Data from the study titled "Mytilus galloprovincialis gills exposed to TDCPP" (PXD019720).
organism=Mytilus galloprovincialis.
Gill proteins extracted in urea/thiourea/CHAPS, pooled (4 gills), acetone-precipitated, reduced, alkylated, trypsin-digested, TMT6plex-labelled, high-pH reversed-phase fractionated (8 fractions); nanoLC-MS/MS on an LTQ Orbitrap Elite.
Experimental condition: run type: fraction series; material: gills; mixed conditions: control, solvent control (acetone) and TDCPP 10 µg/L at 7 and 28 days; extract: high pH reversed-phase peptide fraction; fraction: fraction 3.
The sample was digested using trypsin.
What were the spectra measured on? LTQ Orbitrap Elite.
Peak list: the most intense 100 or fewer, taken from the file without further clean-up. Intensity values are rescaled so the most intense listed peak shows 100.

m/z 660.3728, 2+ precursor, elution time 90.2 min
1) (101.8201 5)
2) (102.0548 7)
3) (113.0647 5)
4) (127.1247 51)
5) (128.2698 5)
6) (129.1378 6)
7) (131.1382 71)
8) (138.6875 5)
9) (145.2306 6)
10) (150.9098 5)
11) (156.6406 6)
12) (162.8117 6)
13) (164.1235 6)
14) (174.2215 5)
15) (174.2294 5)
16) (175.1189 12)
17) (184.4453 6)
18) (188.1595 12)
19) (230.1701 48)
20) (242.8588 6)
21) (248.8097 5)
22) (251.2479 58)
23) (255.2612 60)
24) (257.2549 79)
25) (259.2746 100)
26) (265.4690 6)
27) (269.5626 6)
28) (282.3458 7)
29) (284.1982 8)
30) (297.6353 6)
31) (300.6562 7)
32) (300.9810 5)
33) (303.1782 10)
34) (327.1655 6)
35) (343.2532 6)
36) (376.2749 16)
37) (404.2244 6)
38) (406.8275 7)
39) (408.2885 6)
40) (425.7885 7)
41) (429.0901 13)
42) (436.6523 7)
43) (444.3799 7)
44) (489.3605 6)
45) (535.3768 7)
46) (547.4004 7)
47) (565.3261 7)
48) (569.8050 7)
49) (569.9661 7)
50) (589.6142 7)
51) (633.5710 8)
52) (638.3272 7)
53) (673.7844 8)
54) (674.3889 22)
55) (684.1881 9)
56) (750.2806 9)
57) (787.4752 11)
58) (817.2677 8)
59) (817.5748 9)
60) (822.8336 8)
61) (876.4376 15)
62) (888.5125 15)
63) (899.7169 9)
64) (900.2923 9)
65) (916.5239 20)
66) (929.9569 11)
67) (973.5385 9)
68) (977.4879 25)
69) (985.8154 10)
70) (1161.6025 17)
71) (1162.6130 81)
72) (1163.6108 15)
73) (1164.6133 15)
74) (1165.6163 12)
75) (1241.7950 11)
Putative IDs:
* (+229.16)-LTTELETQR (prob. 90%)
PTMs: a TMT 6/10/11-plex tag on the N-terminus
Monoisotopic mass: 1318.7295 Da
Precursor error: +1.1 ppm
Explained intensity: 27%
Bonds covered: 7 of 8
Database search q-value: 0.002
Source protein: Uncharacterized protein (MGAL_10B026829, A0A8B6HMS4)
Position in protein: 719-727
Species: Mytilus galloprovincialis
Precursor neutral mass: 1318.731 Da
Explained peaks:
m/z 102.0548: imm E
m/z 127.1247: tag reporter
m/z 129.1378: tag reporter
m/z 131.1382: tag reporter
m/z 175.1189: y(1)
m/z 230.1701: intact tag
m/z 303.1782: y(2)
m/z 343.2532: b(1)
m/z 404.2244: y(3)
m/z 674.3889: b(4)
m/z 787.4752: b(5)
m/z 876.4376: y(7)
m/z 916.5239: b(6)
m/z 977.4879: y(8)